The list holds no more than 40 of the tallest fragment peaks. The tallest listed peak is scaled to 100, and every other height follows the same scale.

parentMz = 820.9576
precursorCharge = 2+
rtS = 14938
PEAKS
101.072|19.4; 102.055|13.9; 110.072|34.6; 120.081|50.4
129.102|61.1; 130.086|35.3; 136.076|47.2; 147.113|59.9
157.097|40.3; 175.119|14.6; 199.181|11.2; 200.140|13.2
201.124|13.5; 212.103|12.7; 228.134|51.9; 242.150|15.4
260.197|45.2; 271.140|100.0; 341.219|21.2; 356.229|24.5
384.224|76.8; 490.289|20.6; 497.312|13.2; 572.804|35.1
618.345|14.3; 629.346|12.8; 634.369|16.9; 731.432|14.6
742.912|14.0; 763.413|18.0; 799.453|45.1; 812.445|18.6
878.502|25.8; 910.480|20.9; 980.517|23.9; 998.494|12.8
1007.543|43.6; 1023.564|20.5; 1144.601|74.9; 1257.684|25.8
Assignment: [Carbamyl]-LNLLHEFLQTEIK, secure, 99%
Mods: carbamylation on the N-terminus
Precursor mass error: +4.4 ppm
From protein: DNA (cytosine-5)-methyltransferase 1 (DNMT1, P26358)
Protein positions: 46-58
Organism: Homo sapiens
Neutral mass: 1639.901 Da
Peak identities: Q immonium (101.072), E immonium (102.055), H immonium (110.072), F immonium (120.081), a1 (129.102), y1-NH3 (130.086), y1 (147.113), b1 (157.097), int. NL-CO (200.140), int. NL (228.134), int. LQ (242.150), y2 (260.197), b2 (271.140), int. NLL (341.219), a3 (356.229), b3 (384.224), y4 (490.289), b4 (497.312), y9²⁺ (572.804), y5 (618.345), y10²⁺ (629.346), b5 (634.369), y6 (731.432), y12²⁺ (742.912), b6 (763.413), prec-NH3²⁺ (812.445), y7 (878.502), b7 (910.480), y8 (1007.543), b8 (1023.564), y9 (1144.601), y10 (1257.684)

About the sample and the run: The sample originates from Homo sapiens. Sample conditions: material: cell line; strain: KURAMOCHI. Proteolysis: trypsin. Fragmented using HCD.